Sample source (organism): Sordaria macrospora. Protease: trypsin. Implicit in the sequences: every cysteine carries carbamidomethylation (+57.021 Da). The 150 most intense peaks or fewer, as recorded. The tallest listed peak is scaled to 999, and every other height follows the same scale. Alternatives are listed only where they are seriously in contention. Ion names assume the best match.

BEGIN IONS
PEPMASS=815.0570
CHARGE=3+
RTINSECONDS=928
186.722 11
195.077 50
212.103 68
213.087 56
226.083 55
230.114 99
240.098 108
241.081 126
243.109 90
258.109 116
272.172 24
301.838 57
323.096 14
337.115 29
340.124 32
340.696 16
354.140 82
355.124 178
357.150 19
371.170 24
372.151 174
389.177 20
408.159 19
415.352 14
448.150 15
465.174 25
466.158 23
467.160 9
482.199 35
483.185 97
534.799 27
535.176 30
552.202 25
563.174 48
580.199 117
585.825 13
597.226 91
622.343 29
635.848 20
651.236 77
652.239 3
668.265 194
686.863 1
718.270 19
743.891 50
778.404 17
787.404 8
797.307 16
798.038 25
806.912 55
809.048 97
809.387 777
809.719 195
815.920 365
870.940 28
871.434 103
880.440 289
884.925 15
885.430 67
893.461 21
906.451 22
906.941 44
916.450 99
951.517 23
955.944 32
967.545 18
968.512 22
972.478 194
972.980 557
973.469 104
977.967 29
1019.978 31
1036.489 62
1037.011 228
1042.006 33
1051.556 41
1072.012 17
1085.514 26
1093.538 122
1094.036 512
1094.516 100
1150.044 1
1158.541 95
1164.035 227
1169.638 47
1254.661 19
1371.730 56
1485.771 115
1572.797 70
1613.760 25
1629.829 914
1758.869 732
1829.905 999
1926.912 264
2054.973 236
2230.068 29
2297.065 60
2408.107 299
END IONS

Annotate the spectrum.
m/z 1829.905: y19
m/z 1629.829: y17
m/z 809.387: precursor-NH3 3+
m/z 1758.869: y18
m/z 1926.912: y20-NH3
m/z 2054.973: y21-NH3
m/z 809.719: precursor-NH3 3+ iso1
m/z 972.478: y20 2+
m/z 668.265: b6-NH3
m/z 355.124: b3-NH3
m/z 372.151: b3
m/z 241.081: b2-NH3
m/z 1093.538: y22 2+
m/z 258.109: b2
m/z 1485.771: y15
m/z 240.098: b2-H2O
m/z 871.434: y18-NH3 2+
m/z 230.114: a2
m/z 483.185: b4-NH3
m/z 809.048: precursor-H2O 3+
m/z 597.226: b5-NH3
m/z 243.109: int NQ
m/z 354.140: b3-H2O
m/z 1572.797: y16
m/z 212.103: int GGP
m/z 2297.065: y23-H2O
m/z 1371.730: y14
m/z 806.912: y17-NH3 2+
m/z 1169.638: y12
m/z 906.941: y19-NH3 2+
m/z 1051.556: y11-NH3
m/z 482.199: b4-H2O
m/z 622.343: y6-NH3
m/z 870.940: y18-H2O 2+
m/z 534.799: y11 2+
m/z 272.172: y2
m/z 906.451: y19-H2O 2+
m/z 635.848: y13 2+
m/z 357.150: int NQN
m/z 967.545: y10
m/z 778.404: y16-NH3 2+
m/z 797.307: b7-NH3

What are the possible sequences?
QENQNAEGSNTTTTGTGLGGPRPR
Estimated probability: 0.99
Competing matches: none in contention

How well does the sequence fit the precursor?
By calculation the m/z is 815.0567, which means an error of +0.3 ppm.